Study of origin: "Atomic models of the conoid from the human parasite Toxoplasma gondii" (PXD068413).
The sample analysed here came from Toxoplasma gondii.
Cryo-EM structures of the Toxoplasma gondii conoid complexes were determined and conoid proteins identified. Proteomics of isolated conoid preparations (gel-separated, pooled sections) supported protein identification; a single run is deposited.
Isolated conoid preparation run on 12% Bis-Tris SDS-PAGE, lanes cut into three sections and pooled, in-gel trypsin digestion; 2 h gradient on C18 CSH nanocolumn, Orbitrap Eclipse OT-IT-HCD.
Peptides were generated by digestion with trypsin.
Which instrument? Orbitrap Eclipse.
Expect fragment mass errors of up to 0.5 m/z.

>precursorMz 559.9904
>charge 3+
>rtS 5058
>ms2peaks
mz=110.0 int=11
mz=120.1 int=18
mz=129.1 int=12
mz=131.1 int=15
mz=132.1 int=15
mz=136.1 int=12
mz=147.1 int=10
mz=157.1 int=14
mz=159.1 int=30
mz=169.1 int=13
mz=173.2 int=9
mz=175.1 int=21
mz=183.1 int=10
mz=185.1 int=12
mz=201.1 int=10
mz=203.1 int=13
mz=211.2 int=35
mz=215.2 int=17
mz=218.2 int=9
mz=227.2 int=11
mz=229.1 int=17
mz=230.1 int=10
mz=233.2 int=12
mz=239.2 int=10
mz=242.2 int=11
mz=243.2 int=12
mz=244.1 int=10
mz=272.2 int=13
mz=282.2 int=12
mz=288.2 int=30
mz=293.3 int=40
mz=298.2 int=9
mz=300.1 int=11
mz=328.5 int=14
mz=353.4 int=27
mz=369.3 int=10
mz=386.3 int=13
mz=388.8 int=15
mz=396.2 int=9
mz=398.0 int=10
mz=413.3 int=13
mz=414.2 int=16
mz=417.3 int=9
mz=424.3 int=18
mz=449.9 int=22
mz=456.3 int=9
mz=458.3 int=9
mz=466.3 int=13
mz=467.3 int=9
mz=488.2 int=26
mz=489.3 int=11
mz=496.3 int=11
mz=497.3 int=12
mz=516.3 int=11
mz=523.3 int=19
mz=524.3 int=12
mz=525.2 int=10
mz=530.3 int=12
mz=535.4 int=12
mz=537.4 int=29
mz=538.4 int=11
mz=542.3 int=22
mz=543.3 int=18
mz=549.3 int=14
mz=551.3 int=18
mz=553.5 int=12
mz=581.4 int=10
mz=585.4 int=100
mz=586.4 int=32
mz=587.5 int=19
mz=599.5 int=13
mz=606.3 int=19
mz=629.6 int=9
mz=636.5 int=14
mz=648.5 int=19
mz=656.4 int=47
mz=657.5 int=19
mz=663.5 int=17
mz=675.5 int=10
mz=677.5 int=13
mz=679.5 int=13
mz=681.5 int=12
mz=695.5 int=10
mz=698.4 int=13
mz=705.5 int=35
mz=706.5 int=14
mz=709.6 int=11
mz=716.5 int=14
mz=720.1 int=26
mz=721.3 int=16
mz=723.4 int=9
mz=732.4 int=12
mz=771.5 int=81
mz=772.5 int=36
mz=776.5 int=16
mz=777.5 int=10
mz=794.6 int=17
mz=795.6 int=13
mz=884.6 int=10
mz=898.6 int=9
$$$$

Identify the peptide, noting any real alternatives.
LPALAAVSAIDAPAELR
Chance of being right: 0.99

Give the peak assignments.
175.1 y1; 288.2 y2; 417.3 y3; 488.2 y4; 585.4 y5; 293.3 y5++; 656.4 y6; 771.5 y7; 884.6 y8; 211.2 b2; 282.2 b3; 466.3 b5; 537.4 b6; 636.5 b7; 723.4 b8; 794.6 b9; 398.0 b9++; 157.1 y1-H2O; 705.5 b8-H2O; 489.3 y4 isotope; 538.4 b6 isotope; 586.4 y5 isotope; 657.5 y6 isotope; 706.5 b8-H2O isotope; 772.5 y7 isotope

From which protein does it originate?
Aquarius, putative (TGME49_314410, S8G2P7), residues 700 to 716.

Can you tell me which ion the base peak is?
Ion: y5. m/z: 585.4. Corresponds to the last 5 residues (PAELR), charge 1+.

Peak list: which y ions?
y1, y2, y3, y4, y5, y6, y7 and y8.

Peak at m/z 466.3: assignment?
At m/z 466.3 the ion is b5, which denotes the first 5 residues (LPALA), charge 1+.